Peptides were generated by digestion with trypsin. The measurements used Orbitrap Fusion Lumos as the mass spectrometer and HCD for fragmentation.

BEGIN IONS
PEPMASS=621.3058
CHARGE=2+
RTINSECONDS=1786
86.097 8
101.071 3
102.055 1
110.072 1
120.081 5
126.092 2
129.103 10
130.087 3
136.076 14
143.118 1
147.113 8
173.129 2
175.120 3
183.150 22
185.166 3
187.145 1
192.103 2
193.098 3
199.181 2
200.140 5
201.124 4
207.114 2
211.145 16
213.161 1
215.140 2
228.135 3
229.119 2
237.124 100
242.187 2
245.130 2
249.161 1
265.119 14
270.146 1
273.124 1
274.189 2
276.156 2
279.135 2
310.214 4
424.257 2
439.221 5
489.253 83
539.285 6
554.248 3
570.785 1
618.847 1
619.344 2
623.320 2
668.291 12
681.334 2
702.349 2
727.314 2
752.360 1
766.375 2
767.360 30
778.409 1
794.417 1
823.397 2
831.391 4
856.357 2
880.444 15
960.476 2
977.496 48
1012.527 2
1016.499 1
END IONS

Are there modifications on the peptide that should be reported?
Modifications to report: none.

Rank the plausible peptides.
  TYPLVNDYEK [99%]

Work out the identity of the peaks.
86.10 immonium L/I, 102.06 immonium E, 129.10 y1-H2O, 130.09 y1-NH3, 136.08 immonium Y, 147.11 y1, 183.15 internal PL-CO, 185.17 internal LV-CO, 211.15 internal PL, 213.16 internal LV, 237.12 a2, 265.12 b2, 276.16 y2, 310.21 internal PLV, 424.26 internal PLVN, 439.22 y3, 489.25 y8^2, 539.29 internal PLVND, 554.25 y4, 570.79 y9^2, 668.29 y5, 702.35 internal PLVNDY, 767.36 y6, 880.44 y7, 960.48 y8-NH3, 977.50 y8

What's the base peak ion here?
The peak at m/z 237.124 is the ion a2, which here means the first 2 residues (TY), charge 1+, minus CO.

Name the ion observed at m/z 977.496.
Ion: y8. m/z: 977.496. Corresponds to the last 8 residues (PLVNDYEK), charge 1+.